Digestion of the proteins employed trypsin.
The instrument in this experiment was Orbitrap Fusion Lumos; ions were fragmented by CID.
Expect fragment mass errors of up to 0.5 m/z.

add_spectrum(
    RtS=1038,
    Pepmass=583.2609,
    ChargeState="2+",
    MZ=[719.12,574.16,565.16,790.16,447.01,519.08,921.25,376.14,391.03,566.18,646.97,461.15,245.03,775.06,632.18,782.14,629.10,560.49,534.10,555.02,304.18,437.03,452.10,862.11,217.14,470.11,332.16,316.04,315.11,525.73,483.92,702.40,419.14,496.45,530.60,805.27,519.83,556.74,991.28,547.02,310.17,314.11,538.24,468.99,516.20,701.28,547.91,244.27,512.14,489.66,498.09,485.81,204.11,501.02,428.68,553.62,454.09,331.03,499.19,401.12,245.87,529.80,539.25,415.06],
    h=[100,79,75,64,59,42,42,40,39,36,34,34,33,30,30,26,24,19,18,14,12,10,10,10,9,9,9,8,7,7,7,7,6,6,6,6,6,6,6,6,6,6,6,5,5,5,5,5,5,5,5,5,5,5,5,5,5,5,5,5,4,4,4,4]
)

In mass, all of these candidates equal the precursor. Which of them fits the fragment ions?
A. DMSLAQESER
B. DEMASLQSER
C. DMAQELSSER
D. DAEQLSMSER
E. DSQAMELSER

B fits best. Matching b and y ions: 9 for A, 17 for B, 6 for C, 7 for D and 7 for E.

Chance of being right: 99%
Fragment annotation: 304.18 [y2 +ER] | 391.03 [y3 +S] | 519.08 [y4 +Q] | 632.18 [y5 +L] | 719.12 [y6 +S] | 790.16 [y7 +A] | 921.25 [y8 +M] | 461.15 [y8²⁺] | 525.73 [y9²⁺ +E] | 245.03 [b2 +DE] | 376.14 [b3 +M] | 447.01 [b4 +A] | 534.10 [b5 +S] | 646.97 [b6 +L] | 775.06 [b7 +Q] | 862.11 [b8 +S] | 991.28 [b9 +E] | 501.02 [y4-H2O] | 701.28 [y6-H2O] | 452.10 [y8-H2O²⁺] | 629.10 [b6-H2O] | 217.14 [a2] | 419.14 [a4] | 574.16 [p-H2O²⁺]